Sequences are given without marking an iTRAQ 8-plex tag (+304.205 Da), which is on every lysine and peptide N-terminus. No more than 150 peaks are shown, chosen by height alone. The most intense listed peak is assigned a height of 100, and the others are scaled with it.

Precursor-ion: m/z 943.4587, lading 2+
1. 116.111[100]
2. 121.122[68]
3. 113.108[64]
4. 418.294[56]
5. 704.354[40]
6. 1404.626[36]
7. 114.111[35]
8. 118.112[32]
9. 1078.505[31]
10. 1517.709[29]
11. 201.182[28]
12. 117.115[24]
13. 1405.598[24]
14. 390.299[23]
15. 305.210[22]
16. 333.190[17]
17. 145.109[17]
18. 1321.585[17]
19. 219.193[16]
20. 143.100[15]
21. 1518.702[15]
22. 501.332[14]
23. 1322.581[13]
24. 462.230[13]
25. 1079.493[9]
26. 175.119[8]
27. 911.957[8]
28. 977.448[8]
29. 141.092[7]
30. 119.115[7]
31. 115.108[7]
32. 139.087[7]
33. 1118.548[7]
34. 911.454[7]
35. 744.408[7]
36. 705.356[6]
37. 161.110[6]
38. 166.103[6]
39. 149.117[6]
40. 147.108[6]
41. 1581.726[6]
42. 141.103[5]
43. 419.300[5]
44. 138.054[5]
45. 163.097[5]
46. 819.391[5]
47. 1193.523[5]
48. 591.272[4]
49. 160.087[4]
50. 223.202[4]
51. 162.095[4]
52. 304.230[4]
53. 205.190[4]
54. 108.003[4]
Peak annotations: 175.119 y1 +R, 333.190 y3 +TG, 462.230 y4 +E, 591.272 y5 +E, 704.354 y6 +L, 819.391 y7 +D, 977.448 y9 +SA, 1078.505 y10 +T, 1193.523 y11 +D, 1321.585 y13 +GA, 418.294 b1 +I, 1404.626 y14-CH4SO, 501.332 b2-CH4SO, 390.299 a1, 911.454 p-CH4SO²⁺, 305.210 intact tag, 113.108 reporter, 114.111 reporter, 115.108 reporter, 116.111 reporter, 117.115 reporter, 118.112 reporter, 119.115 reporter, 121.122 reporter, 419.300 b1 13C, 705.356 y6 13C, 911.957 p-CH4SO²⁺ 13C, 1322.581 y13 13C
Putative peptide: IM(+15.99)GADTSADLEETGR
Estimated probability: 99%
Modified residues: oxidation on M2
Calculated mass: 1884.9042 Da
Precursor mass error: -0.7 ppm
Share of listed intensity explained: 73%
Cleavages seen: 11 of 14
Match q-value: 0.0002

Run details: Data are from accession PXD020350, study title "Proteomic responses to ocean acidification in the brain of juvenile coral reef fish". The sample was sourced from Acanthochromis polyacanthus. The sample: material: whole brain; time: juvenile, 5 weeks old; extract: protein, tryptic peptides, SCX fractionated; mixed channels: control and elevated CO2 (short-term, long-term, inter-generational) for sensitive and tolerant parental phenotypes. The peptides result from digestion with trypsin. These spectra were measured on Q Exactive HF.